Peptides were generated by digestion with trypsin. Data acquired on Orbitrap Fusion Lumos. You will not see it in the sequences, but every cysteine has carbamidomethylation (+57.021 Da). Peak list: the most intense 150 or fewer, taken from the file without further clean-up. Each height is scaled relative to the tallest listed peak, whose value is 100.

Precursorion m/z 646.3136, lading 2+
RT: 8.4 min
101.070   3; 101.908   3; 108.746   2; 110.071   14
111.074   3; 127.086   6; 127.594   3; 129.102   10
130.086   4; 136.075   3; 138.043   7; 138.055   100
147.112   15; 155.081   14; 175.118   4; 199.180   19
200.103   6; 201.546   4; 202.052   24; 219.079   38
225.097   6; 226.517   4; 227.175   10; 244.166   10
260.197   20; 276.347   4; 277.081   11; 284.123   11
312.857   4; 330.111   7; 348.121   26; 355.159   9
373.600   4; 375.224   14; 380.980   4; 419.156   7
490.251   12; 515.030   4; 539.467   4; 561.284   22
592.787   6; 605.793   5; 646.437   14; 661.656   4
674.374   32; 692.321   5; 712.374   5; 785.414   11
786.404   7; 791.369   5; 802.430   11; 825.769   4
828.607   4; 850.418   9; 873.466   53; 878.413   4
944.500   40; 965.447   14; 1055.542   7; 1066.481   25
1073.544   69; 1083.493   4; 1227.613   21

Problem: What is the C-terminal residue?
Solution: K, that is, lysine.

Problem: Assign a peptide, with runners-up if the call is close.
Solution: AM[+15.9949]EAAQLADDLK (very high, 99%)

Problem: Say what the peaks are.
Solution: 1073.544 y10, 873.466 y8, 944.500 y9, 219.079 b2, 674.374 y6, 348.121 b3, 561.284 y5, 260.197 y2, 147.112 y1, 155.081 b2-64, 375.224 y3, 490.251 y4, 785.414 y7-17, 802.430 y7, 284.123 b3-64, 129.102 y1-18, 355.159 b4-64, 419.156 b4, 1055.542 y10-18, 330.111 b3-18, 200.103 internal-AQ, 130.086 y1-17, 101.070 immonium Q

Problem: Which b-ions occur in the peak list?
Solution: b2, b3 and b4.